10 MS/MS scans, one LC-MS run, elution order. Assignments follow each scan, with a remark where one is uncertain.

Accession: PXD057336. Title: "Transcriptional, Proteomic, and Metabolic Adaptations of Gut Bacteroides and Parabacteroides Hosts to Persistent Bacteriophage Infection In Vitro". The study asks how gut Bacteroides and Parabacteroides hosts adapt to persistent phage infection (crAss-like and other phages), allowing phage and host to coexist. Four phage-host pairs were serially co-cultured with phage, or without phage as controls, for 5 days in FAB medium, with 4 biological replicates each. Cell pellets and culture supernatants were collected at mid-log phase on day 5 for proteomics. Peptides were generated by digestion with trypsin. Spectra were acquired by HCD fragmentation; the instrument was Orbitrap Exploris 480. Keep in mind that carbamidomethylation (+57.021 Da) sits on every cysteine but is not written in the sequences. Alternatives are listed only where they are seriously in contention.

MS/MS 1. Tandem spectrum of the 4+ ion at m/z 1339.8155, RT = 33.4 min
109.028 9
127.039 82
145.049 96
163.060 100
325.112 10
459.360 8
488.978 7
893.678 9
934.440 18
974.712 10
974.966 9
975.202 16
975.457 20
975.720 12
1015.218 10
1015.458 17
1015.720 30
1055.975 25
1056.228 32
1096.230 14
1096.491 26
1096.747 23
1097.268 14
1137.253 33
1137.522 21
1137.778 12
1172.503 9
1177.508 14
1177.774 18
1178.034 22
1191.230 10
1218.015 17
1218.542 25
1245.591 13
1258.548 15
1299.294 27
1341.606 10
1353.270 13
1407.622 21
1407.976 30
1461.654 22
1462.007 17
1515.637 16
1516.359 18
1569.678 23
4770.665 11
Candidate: not identified

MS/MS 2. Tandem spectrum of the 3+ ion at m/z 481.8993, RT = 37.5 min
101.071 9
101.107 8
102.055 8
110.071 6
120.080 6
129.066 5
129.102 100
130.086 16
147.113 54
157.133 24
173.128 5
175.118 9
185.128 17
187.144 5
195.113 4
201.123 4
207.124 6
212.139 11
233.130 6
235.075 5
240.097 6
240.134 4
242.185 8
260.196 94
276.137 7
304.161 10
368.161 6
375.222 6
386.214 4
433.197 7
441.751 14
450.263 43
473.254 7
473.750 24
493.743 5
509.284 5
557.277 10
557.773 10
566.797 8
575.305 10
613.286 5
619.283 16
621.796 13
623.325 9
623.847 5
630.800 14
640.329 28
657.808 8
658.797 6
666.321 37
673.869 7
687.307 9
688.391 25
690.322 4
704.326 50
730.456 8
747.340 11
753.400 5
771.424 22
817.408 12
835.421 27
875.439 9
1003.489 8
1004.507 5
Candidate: unknown
Seems to contain ions of: KM[Oxidation]LAEDLK, 2+, precursor 482.26. Ions: 147.113 [y(1)], 260.196 [y(2)], 276.137 [b(2)], 375.222 [y(3)], 575.305 [y(5)], 688.391 [y(6)], 704.326 [b(6)], 817.408 [b(7)], 835.421 [y(7)]

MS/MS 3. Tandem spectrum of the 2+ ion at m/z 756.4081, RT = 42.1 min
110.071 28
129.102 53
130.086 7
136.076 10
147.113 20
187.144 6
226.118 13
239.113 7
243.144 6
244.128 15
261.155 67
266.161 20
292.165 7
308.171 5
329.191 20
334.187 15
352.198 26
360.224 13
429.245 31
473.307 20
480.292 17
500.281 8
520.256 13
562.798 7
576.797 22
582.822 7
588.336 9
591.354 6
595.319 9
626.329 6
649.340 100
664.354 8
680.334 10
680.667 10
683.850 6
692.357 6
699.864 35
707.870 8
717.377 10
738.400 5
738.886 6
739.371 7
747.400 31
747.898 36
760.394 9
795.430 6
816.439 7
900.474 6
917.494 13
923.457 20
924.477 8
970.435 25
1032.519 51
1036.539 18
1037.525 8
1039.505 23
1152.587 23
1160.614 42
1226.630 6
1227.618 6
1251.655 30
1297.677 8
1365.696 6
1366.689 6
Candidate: ITHKDTVEDLVNK (prob. 85%) or ITHKDSIEDLVNK (prob. 15%)
The fragments do not clearly separate these candidates.
Matched peaks (first sequence):
110.071 28 imm H
129.102 53 y(1)-H2O
130.086 7 y(1)-NH3
136.076 10 unassigned
147.113 20 y(1)
187.144 6 a(2)
226.118 13 unassigned
239.113 7 int TH
243.144 6 y(2)-H2O
244.128 15 y(2)-NH3
261.155 67 y(2)
266.161 20 int HK
292.165 7 unassigned
308.171 5 unassigned
329.191 20 unassigned
334.187 15 b(3)-H2O
352.198 26 b(3)
360.224 13 y(3)
429.245 31 unassigned
473.307 20 y(4)
480.292 17 b(4)
500.281 8 unassigned
520.256 13 b(9)++
562.798 7 unassigned
576.797 22 b(10)++
582.822 7 unassigned
588.336 9 y(5)
591.354 6 unassigned
595.319 9 b(5)
626.329 6 b(11)++
649.340 100 y(11)++
664.354 8 unassigned
680.334 10 unassigned
680.667 10 unassigned
683.850 6 unassigned
692.357 6 unassigned
699.864 35 y(12)++
707.870 8 unassigned
717.377 10 y(6)
738.400 5 unassigned
738.886 6 unassigned
739.371 7 unassigned
747.400 31 prec-H2O++
747.898 36 prec-NH3++
760.394 9 unassigned
795.430 6 b(7)
816.439 7 y(7)
900.474 6 y(8)-NH3
917.494 13 y(8)
923.457 20 unassigned
924.477 8 b(8)
970.435 25 unassigned
1032.519 51 y(9)
1036.539 18 unassigned
1037.525 8 unassigned
1039.505 23 b(9)
1152.587 23 b(10)
1160.614 42 y(10)
1226.630 6 unassigned
1227.618 6 unassigned
1251.655 30 b(11)
1297.677 8 y(11)
1365.696 6 b(12)
1366.689 6 b(12) isotope

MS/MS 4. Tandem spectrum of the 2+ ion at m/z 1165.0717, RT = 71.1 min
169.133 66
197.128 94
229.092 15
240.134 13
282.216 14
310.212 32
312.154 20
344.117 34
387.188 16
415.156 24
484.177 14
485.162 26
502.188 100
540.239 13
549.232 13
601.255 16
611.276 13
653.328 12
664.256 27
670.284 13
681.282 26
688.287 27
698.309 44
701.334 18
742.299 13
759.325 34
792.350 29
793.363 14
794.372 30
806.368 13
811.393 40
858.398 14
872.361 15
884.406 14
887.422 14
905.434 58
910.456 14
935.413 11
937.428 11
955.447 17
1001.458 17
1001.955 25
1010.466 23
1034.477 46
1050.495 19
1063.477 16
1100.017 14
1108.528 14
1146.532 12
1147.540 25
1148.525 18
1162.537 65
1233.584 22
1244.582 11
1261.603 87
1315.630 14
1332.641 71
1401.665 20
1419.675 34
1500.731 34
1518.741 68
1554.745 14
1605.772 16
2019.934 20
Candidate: no reliable match

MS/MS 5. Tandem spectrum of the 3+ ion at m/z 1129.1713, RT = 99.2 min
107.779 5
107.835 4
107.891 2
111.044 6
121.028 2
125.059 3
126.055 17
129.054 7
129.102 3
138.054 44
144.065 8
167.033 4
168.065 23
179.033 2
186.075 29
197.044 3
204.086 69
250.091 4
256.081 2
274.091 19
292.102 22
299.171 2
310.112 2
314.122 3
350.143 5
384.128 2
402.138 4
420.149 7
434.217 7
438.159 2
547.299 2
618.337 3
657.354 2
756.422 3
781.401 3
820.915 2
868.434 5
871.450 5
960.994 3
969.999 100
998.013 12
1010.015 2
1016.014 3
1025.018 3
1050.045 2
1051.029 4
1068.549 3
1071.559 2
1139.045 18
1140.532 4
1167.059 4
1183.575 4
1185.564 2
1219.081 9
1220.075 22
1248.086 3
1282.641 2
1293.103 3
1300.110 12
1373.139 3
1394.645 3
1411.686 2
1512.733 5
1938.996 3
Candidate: none found

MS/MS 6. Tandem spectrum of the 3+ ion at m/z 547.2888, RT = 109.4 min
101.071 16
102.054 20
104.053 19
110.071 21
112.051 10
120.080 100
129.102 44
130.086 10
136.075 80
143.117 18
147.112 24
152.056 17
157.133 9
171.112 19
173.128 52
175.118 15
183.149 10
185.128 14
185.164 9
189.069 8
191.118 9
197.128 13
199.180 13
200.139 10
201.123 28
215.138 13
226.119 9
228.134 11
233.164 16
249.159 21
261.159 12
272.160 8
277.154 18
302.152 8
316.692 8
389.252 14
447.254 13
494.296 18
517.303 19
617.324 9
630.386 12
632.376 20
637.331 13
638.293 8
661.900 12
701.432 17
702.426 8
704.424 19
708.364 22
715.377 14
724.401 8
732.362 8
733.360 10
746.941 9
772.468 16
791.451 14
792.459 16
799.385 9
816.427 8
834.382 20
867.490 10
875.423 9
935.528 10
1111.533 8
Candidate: no reliable match

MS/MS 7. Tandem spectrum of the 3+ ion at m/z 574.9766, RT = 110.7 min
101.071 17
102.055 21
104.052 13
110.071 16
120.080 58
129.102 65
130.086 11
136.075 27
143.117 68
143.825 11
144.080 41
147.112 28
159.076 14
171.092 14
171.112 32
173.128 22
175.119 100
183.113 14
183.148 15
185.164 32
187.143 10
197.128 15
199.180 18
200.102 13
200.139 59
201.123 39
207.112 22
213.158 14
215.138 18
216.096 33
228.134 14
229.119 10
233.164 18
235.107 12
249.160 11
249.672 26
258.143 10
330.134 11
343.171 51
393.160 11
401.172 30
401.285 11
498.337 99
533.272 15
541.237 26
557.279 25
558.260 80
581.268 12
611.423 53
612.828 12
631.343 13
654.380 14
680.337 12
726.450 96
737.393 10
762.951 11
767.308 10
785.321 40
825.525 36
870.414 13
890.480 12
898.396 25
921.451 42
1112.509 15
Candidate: unknown

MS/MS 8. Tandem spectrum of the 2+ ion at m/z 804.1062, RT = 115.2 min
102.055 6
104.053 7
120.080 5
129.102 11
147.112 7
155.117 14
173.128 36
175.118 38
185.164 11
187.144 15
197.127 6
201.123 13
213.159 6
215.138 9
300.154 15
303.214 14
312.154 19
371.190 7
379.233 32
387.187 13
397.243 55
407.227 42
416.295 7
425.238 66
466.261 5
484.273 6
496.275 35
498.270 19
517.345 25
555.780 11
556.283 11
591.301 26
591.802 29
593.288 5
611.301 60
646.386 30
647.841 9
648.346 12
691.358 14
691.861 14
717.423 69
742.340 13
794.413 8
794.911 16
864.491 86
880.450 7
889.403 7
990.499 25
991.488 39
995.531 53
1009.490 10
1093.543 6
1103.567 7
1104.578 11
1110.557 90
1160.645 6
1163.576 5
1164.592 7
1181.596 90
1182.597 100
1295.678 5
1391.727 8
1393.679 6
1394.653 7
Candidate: no confident match

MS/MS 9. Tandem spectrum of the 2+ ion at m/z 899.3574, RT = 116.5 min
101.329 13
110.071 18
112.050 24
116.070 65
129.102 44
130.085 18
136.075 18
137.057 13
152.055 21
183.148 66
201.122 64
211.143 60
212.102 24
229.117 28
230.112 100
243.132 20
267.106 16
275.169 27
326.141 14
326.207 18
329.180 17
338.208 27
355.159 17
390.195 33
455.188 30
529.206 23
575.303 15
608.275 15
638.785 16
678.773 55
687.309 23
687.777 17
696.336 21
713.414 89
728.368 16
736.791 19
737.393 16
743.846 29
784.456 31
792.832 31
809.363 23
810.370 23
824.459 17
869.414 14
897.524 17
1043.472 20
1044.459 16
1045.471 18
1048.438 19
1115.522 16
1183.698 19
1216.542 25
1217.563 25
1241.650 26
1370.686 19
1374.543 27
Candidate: EEM[Oxidation]ARSEDM[Oxidation]GEYYR (prob. 55%)
Matched peaks:
101.329 13 unassigned
110.071 18 unassigned
112.050 24 unassigned
116.070 65 unassigned
129.102 44 unassigned
130.085 18 unassigned
136.075 18 imm Y
137.057 13 unassigned
152.055 21 unassigned
183.148 66 unassigned
201.122 64 unassigned
211.143 60 unassigned
212.102 24 unassigned
229.117 28 unassigned
230.112 100 unassigned
243.132 20 unassigned
267.106 16 unassigned
275.169 27 unassigned
326.141 14 unassigned
326.207 18 unassigned
329.180 17 unassigned
338.208 27 unassigned
355.159 17 unassigned
390.195 33 unassigned
455.188 30 unassigned
529.206 23 unassigned
575.303 15 unassigned
608.275 15 unassigned
638.785 16 unassigned
678.773 55 unassigned
687.309 23 y(5)
687.777 17 y(11)-H2O++
696.336 21 unassigned
713.414 89 unassigned
728.368 16 unassigned
736.791 19 unassigned
737.393 16 unassigned
743.846 29 unassigned
784.456 31 unassigned
792.832 31 unassigned
809.363 23 unassigned
810.370 23 unassigned
824.459 17 unassigned
869.414 14 unassigned
897.524 17 unassigned
1043.472 20 unassigned
1044.459 16 unassigned
1045.471 18 unassigned
1048.438 19 unassigned
1115.522 16 unassigned
1183.698 19 unassigned
1216.542 25 unassigned
1217.563 25 unassigned
1241.650 26 unassigned
1370.686 19 unassigned
1374.543 27 unassigned
Likely co-fragmented peptide: TSHEIQKIEM[Oxidation]LENDDLAPLIDQK, 3+, precursor 899.45. Ions: 275.169 [y(2)], 390.195 [y(3)], 455.188 [b(4)], 696.336 [b(6)], 713.414 [y(6)], 784.456 [y(7)], 1370.686 [y(12)]

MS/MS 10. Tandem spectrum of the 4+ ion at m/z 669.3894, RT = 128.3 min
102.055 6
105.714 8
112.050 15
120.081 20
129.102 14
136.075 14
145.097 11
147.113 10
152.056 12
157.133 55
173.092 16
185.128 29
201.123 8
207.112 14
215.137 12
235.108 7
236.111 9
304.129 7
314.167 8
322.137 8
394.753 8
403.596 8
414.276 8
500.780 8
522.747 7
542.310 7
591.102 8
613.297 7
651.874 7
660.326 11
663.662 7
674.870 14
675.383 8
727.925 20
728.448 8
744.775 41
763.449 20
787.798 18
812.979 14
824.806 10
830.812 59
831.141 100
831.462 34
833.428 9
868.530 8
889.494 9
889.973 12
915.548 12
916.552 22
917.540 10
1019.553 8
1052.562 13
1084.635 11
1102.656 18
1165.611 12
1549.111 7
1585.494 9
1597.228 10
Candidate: no peptide assigned